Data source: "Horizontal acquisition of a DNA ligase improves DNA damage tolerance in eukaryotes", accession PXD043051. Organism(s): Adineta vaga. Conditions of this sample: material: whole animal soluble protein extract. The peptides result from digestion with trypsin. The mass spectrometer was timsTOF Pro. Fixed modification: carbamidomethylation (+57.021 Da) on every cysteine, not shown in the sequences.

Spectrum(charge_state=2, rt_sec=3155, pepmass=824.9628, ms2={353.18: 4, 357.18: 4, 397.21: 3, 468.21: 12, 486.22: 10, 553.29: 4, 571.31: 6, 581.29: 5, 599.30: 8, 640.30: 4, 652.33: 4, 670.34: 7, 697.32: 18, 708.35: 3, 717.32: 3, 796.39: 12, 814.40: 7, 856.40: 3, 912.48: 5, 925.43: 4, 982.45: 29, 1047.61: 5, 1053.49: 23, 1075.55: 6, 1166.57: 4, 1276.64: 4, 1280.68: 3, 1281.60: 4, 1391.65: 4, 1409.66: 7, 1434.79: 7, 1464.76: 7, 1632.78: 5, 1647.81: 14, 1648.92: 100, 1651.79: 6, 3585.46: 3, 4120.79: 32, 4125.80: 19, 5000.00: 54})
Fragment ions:
y9 1047.61
y13 1434.79
b12 1276.64
parent 1648.92
Leading candidate: TLSGDKPYITAELLK (0.60)
Neutral mass: 1647.911 Da